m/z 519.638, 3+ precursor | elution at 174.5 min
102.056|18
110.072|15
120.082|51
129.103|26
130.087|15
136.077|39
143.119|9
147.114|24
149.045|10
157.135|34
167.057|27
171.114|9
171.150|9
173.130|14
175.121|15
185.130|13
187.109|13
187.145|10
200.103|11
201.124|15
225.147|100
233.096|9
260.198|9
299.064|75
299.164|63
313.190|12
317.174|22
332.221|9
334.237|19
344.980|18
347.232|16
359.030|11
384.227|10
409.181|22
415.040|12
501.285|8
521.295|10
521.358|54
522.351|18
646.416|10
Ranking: {"AIAGALVDAESLVSLK": "90%"}
Modifications: none
Formula: C69H121N17O23
Theoretical neutral mass: 1555.8821 Da
Backbone bonds with an ion: 7 of 15
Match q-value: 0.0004
Organism: Candida albicans
Observed mass: 1555.892 Da
What each peak is:
immonium E	102.056
y1-18	129.103
y1-17	130.087
y1	147.114
a2	157.135
b2	185.130
y2	260.198
b4	313.190
y3	347.232
b5	384.227
y6	646.416

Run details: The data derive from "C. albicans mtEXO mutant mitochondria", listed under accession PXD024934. Sample from Candida albicans. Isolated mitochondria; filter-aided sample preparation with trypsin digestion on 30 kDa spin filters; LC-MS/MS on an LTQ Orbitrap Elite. Sample details: material: isolated mitochondria; extract: FASP trypsin digest. Protease: trypsin. Mass spectrometer: LTQ Orbitrap Elite. Fragmentation method: HCD.